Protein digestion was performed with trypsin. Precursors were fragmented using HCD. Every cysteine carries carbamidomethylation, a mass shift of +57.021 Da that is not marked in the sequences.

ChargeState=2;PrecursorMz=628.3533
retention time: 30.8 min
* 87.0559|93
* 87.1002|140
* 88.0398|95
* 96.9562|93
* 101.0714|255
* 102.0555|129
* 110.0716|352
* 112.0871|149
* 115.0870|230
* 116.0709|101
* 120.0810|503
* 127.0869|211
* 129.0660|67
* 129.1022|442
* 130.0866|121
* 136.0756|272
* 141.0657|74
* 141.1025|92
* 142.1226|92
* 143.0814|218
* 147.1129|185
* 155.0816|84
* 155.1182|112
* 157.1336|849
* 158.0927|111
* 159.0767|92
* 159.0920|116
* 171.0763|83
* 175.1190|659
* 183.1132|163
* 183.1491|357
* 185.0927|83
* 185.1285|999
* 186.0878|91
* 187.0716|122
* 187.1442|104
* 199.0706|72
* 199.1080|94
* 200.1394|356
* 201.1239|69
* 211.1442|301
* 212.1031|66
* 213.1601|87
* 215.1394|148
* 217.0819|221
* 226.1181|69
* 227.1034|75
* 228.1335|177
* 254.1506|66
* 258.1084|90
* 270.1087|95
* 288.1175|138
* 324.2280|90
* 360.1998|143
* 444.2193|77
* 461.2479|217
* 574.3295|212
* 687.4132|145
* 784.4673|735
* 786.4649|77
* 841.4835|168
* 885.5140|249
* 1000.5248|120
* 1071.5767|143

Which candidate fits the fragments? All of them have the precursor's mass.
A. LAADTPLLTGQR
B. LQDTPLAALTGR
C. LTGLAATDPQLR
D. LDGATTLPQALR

LAADTPLLTGQR (A). Count of matched b and y ions: 9 for A, 1 for B, 2 for C and 1 for D.

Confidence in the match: 0.99
Fragment annotation:
Imm-D	88.0398
Imm-Q	101.0714
Imm-R-NH3	112.0871
a2	157.1336
y1-NH3	158.0927
y1	175.1190
b2	185.1285
internal AAD	258.1084
internal ADT-H2O	270.1087
internal ADT	288.1175
internal PLL	324.2280
y3	360.1998
y4-NH3	444.2193
y4	461.2479
y5	574.3295
y6	687.4132
y7	784.4673
y8	885.5140
y10	1071.5767